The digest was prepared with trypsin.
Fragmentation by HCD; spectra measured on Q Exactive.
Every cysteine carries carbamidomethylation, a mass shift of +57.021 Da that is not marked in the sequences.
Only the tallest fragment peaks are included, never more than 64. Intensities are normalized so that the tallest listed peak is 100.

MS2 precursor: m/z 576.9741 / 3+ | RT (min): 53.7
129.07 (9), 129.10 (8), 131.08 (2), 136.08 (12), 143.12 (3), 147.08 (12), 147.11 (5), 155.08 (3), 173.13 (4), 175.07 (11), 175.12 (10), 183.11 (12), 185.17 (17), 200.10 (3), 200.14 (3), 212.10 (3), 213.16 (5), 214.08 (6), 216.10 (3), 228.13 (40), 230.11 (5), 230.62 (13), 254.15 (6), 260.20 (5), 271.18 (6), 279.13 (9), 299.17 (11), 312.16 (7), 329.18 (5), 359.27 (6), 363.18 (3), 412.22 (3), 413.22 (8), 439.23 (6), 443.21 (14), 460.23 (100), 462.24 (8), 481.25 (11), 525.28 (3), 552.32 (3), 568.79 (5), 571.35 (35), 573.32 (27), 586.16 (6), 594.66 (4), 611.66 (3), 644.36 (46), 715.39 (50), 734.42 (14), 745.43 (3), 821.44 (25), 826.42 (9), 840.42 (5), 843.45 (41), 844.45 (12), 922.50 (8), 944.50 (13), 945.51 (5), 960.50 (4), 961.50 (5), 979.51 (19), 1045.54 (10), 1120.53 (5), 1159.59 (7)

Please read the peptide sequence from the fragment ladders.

The uncharged mass of the precursor at m/z 576.9741 (3+) is 1727.900 Da.

y ions, from the C-terminus, starting at water plus a proton (19.018):
y1 175.12: +156.10 = R
y3 363.18: +188.06 = a mass that would fit G + M, or S + T
y4 460.23: +97.05 = P
y5 573.32: +113.09 = L/I
y6 644.36: +71.04 = A
y7 715.39: +71.03 = A
y8 843.45: +128.06 = Q
y9 944.50: +101.05 = T
y10 1045.54: +101.04 = T
y11 1159.59: +114.05 = N
From the last y ion to the intact peptide (MH+): 569.32 = a gap of unknown composition

Series: b; read from: N-terminus; start: a proton (1.007):
b(n) 129.07: +128.06 = a mass that would fit Q, or A + G
b(n) 228.13: +99.06 = V
b(n) 299.17: +71.04 = A

b 299.17 plus y 1159.59 differs from the neutral mass plus two protons by 271.16 = a gap of unknown composition

From these steps alone: (128.06 Da)VA(271.16 Da)NTTQAALP(188.06 Da)R. Mass does not tell L from I, so L stands for either.

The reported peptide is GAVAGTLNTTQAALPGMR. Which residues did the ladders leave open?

128.06 = GA (calculated 128.059)
271.16 = GTL (calculated 271.153)
188.06 = GM (calculated 188.062)
Peptide mass: 1727.899 Da (calculated).

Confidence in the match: 0.99
Fragment matches: b2 (129.07), int(PG) (155.08), y1 (175.12), int(QA) (200.10), a3 (200.14), int(TQ-H2O) (212.10), int(NT) (216.10), b3 (228.13), int(TQ) (230.11), y4^2+ (230.62), a4 (271.18), b4 (299.17), int(TLN) (329.18), y3 (363.18), b6-H2O (439.23), y4-NH3 (443.21), y4 (460.23), b7-H2O (552.32), y5 (573.32), y6 (644.36), y7 (715.39), y8-NH3 (826.42), y8 (843.45), y9 (944.50), y10 (1045.54), y11 (1159.59)
Likely co-fragmented peptide: SSGTSYPDVLK [z=2] - y1 (147.11), b2 (175.07), y2 (260.20), y3 (359.27), y5 (571.35), y7 (821.44), y9 (979.51)